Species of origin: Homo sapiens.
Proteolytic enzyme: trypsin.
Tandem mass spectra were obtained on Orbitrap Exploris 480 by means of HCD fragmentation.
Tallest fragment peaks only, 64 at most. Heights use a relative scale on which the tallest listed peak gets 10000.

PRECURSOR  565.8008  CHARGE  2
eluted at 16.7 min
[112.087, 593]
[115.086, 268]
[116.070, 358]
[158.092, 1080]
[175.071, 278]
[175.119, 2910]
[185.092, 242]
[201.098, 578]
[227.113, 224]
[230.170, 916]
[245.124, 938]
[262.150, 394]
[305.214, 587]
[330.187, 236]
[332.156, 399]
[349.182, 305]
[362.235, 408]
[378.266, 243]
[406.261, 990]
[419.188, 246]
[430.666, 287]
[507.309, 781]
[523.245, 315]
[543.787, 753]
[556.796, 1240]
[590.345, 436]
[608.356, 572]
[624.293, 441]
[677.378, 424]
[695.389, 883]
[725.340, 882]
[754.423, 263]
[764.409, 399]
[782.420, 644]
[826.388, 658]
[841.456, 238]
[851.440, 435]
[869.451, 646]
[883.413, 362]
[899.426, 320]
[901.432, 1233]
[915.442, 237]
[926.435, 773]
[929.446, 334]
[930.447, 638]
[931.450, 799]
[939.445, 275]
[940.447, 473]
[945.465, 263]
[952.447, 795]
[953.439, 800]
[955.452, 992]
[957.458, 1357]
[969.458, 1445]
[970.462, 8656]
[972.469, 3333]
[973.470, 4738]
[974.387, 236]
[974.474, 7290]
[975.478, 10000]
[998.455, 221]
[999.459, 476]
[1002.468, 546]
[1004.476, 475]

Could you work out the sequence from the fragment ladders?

The precursor at m/z 565.8008 with charge 2+ has a neutral mass of 1129.587 Da.

y ions in order from the C-terminus, measured from water plus a proton (19.018):
y1 175.119: +156.101 = R
y2 262.150: +87.031 = S
y3 349.182: +87.032 = S
y5 523.245: +174.063 = possibly S + S
y6 624.293: +101.048 = T
y7 725.340: +101.047 = T
Interval from the last y ion to the full peptide (MH+): 405.25 = T with the terminal +304.21

b ions: N-terminus first, starting mass one proton (1.007):
b1 406.261: +405.254 = T with the terminal +304.21
b2 507.309: +101.048 = T
b3 608.356: +101.047 = T
b4 695.389: +87.033 = S
b5 782.420: +87.031 = S
b6 869.451: +87.031 = S
The whole peptide (MH+ - H2O) lies 243.13 above the last b ion, matching a gap consistent with R + S

Record: peptide [TMTpro]-TTTSSSSR, matched; mass 1129.590 Da, calculated.

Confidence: firm, 99%
Fragment annotation:
- 112.087: immonium R-NH3
- 158.092: y1-NH3
- 175.119: y1
- 245.124: y2-NH3
- 262.150: y2
- 305.214: tag ion
- 332.156: y3-NH3
- 349.182: y3
- 378.266: a1
- 406.261: b1
- 419.188: y4-NH3
- 507.309: b2
- 523.245: y5
- 556.796: precursor-H2O++
- 590.345: b3-H2O
- 608.356: b3
- 624.293: y6
- 677.378: b4-H2O
- 695.389: b4
- 725.340: y7
- 754.423: a5
- 764.409: b5-H2O
- 782.420: b5
- 841.456: a6
- 851.440: b6-H2O
- 869.451: b6